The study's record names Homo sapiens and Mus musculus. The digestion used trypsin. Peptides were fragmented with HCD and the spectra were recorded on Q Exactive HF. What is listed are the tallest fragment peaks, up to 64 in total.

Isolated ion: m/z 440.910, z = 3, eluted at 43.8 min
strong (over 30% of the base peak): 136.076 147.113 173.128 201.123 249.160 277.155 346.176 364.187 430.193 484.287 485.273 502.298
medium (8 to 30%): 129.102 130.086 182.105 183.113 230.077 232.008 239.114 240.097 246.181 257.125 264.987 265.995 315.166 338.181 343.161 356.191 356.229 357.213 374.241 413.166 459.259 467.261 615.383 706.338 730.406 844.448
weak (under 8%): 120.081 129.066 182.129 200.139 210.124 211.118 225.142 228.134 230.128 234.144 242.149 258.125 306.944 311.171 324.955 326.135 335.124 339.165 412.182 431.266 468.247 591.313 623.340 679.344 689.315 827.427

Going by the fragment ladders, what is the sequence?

A precursor at m/z 440.910 with charge 3+ means a neutral mass of 1319.708 Da.

Series: y; read from: C-terminus; start: water plus a proton (19.018):
y1 147.113: +128.095 = K
y2 246.181: +99.068 = V
y3 374.241: +128.060 = Q
y4 502.298: +128.057 = Q
y5 615.383: +113.085 = L/I
y6 730.406: +115.023 = D
y7 844.448: +114.042 = N
Subtracting the last y ion from MH+: 476.27 = a gap of unknown composition

b ions in order from the N-terminus, measured from a proton (1.007):
b2 277.155: +276.148 = possibly L/I + Y (order not shown)
b3 364.187: +87.032 = S
b5 591.313: +227.126 = possibly A + R, or L/I + N, or Q + V (order not shown)
b6 706.338: +115.025 = D

From b 364.187, y 844.448 and the neutral mass: 113.09 = L/I

Partial sequence: <gap 276.148>SLNDLQQVK. L = Leu or Ile.

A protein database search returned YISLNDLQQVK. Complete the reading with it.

YI weighs 276.147, for the gap of 276.148.
Total: 1319.709 Da calculated, 1319.708 Da from the precursor.

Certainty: secure, 99%
Labelled peaks: {"y1-H2O": 129.102, "y1-NH3": 130.086, "imm Y": 136.076, "y1": 147.113, "int(IS-CO)": 173.128, "int(IS-H2O)": 183.113, "int(LN-CO)": 200.139, "int(IS)": 201.123, "int(LN)": 228.134, "int(ND)": 230.077, "int(LQ)": 242.149, "y2": 246.181, "a2": 249.160, "int(QQ)": 257.125, "b2": 277.155, "int(SLN)": 315.166, "int(LND)": 343.161, "b3-H2O": 346.176, "int(QQV)": 356.191, "y3-H2O": 356.229, "y3-NH3": 357.213, "b3": 364.187, "y3": 374.241, "int(SLND)": 430.193, "b4-H2O": 459.259, "y4-H2O": 484.287, "y4-NH3": 485.273, "y4": 502.298, "b5": 591.313, "y5": 615.383, "b6-NH3": 689.315, "b6": 706.338, "y6": 730.406, "y7-NH3": 827.427, "y7": 844.448}